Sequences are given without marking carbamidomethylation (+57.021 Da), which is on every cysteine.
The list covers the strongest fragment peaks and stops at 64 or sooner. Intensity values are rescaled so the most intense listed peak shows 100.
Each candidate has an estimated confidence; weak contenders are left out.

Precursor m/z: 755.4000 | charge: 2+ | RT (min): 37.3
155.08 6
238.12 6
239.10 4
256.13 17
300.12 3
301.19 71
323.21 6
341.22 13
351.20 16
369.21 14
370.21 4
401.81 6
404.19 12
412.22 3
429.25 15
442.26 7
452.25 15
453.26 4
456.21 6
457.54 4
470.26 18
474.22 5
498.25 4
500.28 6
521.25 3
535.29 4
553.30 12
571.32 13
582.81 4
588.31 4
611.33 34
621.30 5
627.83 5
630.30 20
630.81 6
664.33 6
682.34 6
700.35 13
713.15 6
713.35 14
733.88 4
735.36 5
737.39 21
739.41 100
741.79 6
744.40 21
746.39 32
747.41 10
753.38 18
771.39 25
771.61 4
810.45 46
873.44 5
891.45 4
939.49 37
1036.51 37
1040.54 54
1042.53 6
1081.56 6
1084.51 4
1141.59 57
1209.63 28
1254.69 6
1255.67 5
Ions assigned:
y8 739.41
y3 301.19
y12 1141.59
y11 1040.54
y9 810.45
b10 939.49
precursor-H2O 2+ 746.39
b13 1209.63
b8 771.39
b5 470.26
b8-H2O 753.38
b3 256.13
b4-H2O 351.20
b5-H2O 452.25
y4 429.25
b4 369.21
b6 571.32
a4 341.22
b7 700.35
b6-H2O 553.30
a5 442.26
b3-H2O 238.12
b7-H2O 682.34
b2 155.08
y13 1254.69
y5 500.28
b12 1081.56
y13 2+ 627.83
y8 2+ 370.21
y4-NH3 412.22
Proposed peptide: GPTLTTEAPAAAQPGK
Certainty: 99%
Next best: none found
Modifications: none; Molecular formula: C65H108N18O23; Theoretical neutral mass: 1508.7835 Da; Mass error: +1.3 ppm; Explained intensity: 69%; Backbone bonds with an ion: 11 of 15; Protein's organism: Homo sapiens; Order not shown by the fragments: G1-P2, P9-A10, P14-K16

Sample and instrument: The biological source of the sample is Homo sapiens. Ions fragmented via HCD.